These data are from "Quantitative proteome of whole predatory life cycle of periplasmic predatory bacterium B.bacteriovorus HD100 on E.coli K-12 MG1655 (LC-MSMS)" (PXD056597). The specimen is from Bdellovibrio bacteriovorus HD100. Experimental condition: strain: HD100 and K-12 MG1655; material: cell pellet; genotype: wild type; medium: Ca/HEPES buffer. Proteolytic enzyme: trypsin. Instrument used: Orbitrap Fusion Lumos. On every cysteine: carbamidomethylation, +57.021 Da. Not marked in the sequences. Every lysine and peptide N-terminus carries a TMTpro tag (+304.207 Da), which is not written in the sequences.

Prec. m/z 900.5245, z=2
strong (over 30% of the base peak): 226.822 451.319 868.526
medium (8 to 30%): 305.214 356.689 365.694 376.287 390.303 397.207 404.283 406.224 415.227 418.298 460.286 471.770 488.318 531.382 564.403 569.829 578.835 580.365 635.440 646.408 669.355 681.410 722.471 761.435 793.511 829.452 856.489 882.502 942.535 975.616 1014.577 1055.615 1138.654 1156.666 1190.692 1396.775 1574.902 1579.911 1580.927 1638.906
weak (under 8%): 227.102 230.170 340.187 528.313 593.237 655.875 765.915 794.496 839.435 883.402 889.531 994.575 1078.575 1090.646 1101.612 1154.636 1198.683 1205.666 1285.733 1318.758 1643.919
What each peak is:
* 451.319 = y1
* 564.403 = y2
* 635.440 = y3
* 722.471 = y4
* 793.511 = y5
* 1154.636 = y8
* 418.298 = b1
* 531.382 = b2
* 646.408 = b3
* 761.435 = b4
* 1078.575 = b7
* 975.616 = y7-CH4SO
* 1090.646 = y8-CH4SO
* 1205.666 = y9-CH4SO
* 1318.758 = y10-CH4SO
* 1014.577 = b7-CH4SO
* 1101.612 = b8-CH4SO
* 1285.733 = b10-CH4SO
* 390.303 = a1
* 868.526 = prec-CH4SO^2+
* 305.214 = cleaved tag
Top candidate: LIDDM[Oxidation]VASALK 0.99
Calculated mass: 1799.0360 Da; Precursor error: -0.8 ppm; Matched intensity: 41%; Cleavages seen: 9 of 10; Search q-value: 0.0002; Observed mass: 1799.034 Da
Further peaks fit a co-eluting peptide: NSHSVIITPGYGM[Oxidation]AVAQAQYPVAEITEK/4 at m/z 900.48, with y2 580.365, y3 681.410, y4 794.496, b5 829.452, b6 942.535, y6 994.575, b7 1055.615, b8 1156.666, y8 1190.692